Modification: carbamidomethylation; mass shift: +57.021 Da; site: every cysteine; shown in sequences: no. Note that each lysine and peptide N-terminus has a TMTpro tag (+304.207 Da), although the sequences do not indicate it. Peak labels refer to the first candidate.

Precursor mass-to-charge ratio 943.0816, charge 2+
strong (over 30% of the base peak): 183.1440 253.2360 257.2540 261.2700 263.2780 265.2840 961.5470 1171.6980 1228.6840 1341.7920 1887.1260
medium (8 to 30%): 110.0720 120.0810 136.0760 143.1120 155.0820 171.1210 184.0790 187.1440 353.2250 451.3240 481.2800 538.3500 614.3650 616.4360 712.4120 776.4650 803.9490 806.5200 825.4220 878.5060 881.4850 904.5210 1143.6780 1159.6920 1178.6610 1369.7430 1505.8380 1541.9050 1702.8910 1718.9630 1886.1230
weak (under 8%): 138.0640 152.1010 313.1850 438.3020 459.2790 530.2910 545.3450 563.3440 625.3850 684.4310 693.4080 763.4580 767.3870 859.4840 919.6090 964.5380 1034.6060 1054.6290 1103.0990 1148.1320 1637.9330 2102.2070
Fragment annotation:
- 616.4360: b3 +VLV
- 776.4650: b4 +C
- 904.5210: b6 +GA
- 961.5470: b7 +G
- 1171.6980: b9 +PI
- 1341.7920: b11 +GI
- 1541.9050: b13 +VT
Leading candidate: VLVCGAGPIGIVTLLV (prob. 0.99)
Formula: C81[13C]7H154N18[15N]2O22S
Precursor error: +2.3 ppm
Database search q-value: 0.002
Neutral mass: 1884.149 Da
Peptide ends: one end was not made by the enzyme
Residues whose order the peaks leave open: V1-V3, G5-A6, P8-I9, G10-I11, V12-T13, L14-V16

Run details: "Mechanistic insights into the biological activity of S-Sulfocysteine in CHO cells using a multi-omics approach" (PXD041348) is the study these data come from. The sample analysed here came from Cricetulus griseus. Conditions of this sample: run type: fraction series; strain: CHO-K1 GS; material: cells; extract: tryptic peptides, high pH reversed-phase fraction; fraction: fraction 4. Digestion: trypsin. MS instrument: timsTOF Pro.